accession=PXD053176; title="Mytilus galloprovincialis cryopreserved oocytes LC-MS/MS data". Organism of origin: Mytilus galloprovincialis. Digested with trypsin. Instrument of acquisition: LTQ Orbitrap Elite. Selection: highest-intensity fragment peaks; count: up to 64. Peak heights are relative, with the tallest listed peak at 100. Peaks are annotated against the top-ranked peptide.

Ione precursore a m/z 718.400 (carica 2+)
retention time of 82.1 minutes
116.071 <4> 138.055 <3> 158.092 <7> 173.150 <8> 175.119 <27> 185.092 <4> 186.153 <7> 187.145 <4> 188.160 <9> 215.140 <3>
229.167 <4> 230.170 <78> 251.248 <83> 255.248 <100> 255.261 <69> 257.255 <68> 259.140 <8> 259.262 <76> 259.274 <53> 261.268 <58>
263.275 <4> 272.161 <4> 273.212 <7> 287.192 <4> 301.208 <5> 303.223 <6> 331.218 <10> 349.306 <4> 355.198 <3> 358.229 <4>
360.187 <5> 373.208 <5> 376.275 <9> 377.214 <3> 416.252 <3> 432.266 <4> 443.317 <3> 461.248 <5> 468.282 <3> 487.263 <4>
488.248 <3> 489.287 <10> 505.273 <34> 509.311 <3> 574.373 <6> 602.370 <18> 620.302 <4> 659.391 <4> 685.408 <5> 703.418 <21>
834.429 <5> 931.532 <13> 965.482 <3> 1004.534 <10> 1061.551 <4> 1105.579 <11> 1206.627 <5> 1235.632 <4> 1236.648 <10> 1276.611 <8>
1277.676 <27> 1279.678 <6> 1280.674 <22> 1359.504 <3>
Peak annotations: y1 at 175.119 | y3 at 377.214 | y4 at 505.273 | y5 at 620.302 | y7 at 834.429 | y9 at 1004.534 | y10 at 1105.579 | b1 at 331.218 | b2 at 432.266 | b3 at 489.287 | b4 at 602.370 | b5 at 703.418 | b7 at 931.532 | y1-17 at 158.092 | y2-17 at 259.140 | y3-17 at 360.187 | y4-18 at 487.263 | y4-17 at 488.248 | b5-18 at 685.408 | a1 at 303.223 | a4 at 574.373 | int. TGL at 272.161 | int. TGLT at 373.208 | tag ion at 230.170
Best candidate: (tmt)-TTGLTIDQTTR
Estimated probability: 0.99
Modified residues: a TMT 6/10/11-plex tag on the N-terminus
Monoisotopic mass: 1434.7881 Da
Cleavages seen: 9 of 10
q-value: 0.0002
Neutral mass: 1434.785 Da
Stretches of unproven order: none